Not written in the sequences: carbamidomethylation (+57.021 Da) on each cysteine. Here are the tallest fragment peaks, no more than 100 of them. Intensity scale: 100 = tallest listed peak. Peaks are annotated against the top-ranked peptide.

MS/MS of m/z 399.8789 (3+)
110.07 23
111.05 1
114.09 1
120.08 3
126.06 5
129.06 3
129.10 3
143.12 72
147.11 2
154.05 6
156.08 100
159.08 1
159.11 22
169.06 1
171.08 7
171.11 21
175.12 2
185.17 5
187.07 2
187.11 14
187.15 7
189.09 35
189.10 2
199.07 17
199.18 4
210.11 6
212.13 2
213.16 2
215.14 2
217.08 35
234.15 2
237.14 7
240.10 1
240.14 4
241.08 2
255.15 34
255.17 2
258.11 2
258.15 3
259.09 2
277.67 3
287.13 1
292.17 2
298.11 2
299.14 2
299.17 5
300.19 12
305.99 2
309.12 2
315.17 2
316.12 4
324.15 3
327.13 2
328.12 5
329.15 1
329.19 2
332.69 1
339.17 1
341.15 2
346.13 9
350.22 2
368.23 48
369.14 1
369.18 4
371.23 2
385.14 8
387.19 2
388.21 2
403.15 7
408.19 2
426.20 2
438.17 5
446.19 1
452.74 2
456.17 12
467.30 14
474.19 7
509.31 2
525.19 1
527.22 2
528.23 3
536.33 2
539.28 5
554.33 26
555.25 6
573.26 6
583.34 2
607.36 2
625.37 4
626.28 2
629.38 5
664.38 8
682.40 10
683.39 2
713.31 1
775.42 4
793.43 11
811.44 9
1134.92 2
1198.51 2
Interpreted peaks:
mz,ion
156.08,y(1)
143.12,a(2)
368.23,y(3)
189.09,int SE-CO
217.08,int SE
255.15,y(2)
554.33,y(5)
110.07,immonium H
159.11,int VS-CO
171.11,b(2)
199.07,int SE-H2O
467.30,y(4)
187.11,int VS
300.19,int SVL
793.43,y(8)-H2O
682.40,y(7)
346.13,int SEE
811.44,y(8)
664.38,y(7)-H2O
237.14,y(2)-H2O
403.15,int SEEG
573.26,b(6)
555.25,b(6)-H2O
328.12,int SEE-H2O
185.17,int VL-CO
240.14,b(3)-H2O
316.12,int EEG
625.37,y(6)
369.18,b(4)-H2O
277.67,y(5)++
258.15,b(3)
536.33,y(5)-H2O
298.11,int EEG-H2O
187.07,int EG
258.11,int EGA
241.08,int EE-H2O
213.16,int VL
350.22,y(3)-H2O
259.09,int EE
234.15,y(4)++
626.28,b(7)-H2O
607.36,y(6)-H2O
387.19,b(4)
371.23,int ASVL
315.17,int GASV
159.08,int AS
169.06,int EG-H2O
332.69,y(7)-H2O++
240.10,int EGA-H2O
Interpretation: AVSEEGASVLVH, 99%
Mods: none | Share of listed intensity explained: 80% | Bonds covered: 10 of 11 | Source protein: Phosphatidylinositol-3-phosphate phosphatase MTMR7 (MTMR7, Q9Y216) | Location: 326-337

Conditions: The biological source of the sample is Homo sapiens. The fragmentation method was HCD.